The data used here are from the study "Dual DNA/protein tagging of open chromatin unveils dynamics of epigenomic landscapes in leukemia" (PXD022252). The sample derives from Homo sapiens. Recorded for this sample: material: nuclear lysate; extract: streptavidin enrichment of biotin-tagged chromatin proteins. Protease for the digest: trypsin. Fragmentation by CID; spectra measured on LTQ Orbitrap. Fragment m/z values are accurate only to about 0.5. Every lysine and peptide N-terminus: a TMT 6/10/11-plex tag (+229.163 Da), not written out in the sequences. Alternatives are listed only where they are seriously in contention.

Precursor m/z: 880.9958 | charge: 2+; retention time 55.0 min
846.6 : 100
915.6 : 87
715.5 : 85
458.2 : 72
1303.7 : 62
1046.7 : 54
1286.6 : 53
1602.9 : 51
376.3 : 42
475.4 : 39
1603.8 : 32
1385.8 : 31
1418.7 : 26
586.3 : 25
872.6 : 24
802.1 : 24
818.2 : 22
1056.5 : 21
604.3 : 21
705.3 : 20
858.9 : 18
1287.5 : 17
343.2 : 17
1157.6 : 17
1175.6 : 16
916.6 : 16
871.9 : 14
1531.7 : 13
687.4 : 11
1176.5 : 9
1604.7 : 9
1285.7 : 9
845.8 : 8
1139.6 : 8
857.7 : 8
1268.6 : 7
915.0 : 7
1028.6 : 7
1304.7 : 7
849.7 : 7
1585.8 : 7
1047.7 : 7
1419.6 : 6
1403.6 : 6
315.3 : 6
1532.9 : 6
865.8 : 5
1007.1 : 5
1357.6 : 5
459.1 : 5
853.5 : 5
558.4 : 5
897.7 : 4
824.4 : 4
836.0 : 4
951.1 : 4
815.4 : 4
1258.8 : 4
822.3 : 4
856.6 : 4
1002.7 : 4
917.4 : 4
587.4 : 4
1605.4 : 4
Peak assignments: a1 at 315.3 | b1 at 343.2 | y1 at 376.3 | b2 at 458.2 | b2 13C at 459.1 | y2 at 475.4 | a3 at 558.4 | b3 at 586.3 | y3 at 604.3 | a4 or y4-H2O at 687.4 | y4 at 705.3 | b4 at 715.5 | p-H2O²⁺ at 871.9 | y6 at 915.6 | y6 13C at 916.6 | y7 at 1046.7 | y7 13C at 1047.7 | b7 at 1056.5 | b8-H2O at 1139.6 | b8 at 1157.6 | y8 at 1175.6 | y8 13C at 1176.5 | b9-H2O at 1268.6 | y9-H2O at 1285.7 | b9 at 1286.6 | b9 13C at 1287.5 | y9 at 1303.7 | y9 13C at 1304.7 | b10 at 1385.8 | y10 at 1418.7 | y10 13C at 1419.6
Best candidate: LDQEMPLTEVK (prob. 99%)
PTMs: only the fixed ones
Monoisotopic mass: 1759.9796 Da
Share of listed intensity explained: 66%
Protein match: AT-rich interactive domain-containing protein 4A (ARID4A, P29374)
Observed mass: 1759.977 Da
Residues whose order the peaks leave open: P6-L7